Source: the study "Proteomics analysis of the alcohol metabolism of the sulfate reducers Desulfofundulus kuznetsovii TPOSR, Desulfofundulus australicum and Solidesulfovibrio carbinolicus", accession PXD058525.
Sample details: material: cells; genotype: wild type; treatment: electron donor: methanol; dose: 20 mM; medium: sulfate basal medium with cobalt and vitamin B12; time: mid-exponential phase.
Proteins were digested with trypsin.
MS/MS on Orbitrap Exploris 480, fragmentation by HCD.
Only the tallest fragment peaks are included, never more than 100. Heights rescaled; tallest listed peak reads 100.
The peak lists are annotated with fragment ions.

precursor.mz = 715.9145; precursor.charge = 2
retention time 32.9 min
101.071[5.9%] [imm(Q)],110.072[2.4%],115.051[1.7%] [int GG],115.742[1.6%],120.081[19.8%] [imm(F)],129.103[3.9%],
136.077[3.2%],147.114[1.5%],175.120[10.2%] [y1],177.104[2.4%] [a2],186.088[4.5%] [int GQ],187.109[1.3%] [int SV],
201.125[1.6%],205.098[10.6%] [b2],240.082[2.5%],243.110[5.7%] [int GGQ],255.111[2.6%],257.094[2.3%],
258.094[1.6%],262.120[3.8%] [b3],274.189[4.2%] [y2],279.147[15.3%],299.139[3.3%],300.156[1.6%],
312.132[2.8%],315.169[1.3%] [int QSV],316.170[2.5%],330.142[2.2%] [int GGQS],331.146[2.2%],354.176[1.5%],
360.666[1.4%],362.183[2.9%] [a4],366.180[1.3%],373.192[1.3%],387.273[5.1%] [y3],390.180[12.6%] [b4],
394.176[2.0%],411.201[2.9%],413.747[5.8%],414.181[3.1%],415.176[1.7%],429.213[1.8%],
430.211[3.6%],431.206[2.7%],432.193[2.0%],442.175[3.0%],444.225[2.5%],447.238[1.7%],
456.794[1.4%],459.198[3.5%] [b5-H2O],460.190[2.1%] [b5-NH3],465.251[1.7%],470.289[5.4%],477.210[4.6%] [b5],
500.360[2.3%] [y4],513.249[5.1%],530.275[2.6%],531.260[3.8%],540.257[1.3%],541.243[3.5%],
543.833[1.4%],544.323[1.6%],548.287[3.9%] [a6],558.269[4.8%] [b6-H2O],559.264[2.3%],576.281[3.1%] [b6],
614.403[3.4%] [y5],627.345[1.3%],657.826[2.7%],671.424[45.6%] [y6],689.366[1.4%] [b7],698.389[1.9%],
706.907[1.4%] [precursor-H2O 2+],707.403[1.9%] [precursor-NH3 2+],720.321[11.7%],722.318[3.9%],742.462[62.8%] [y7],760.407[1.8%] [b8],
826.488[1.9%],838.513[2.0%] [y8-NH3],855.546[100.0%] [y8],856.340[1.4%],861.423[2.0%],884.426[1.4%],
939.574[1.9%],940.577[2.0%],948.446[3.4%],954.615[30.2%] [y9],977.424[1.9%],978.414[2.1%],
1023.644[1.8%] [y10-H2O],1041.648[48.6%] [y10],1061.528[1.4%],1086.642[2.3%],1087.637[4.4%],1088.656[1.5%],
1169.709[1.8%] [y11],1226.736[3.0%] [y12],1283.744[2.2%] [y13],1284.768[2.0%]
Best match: FGGQSVLAGNILVR
Confidence in the match: firm
Runners-up: none found
Formula: C64H107N19O18 | Theoretical neutral mass: 1429.8041 Da | Measured neutral mass: 1429.814 Da | Residues the ladder does not order: none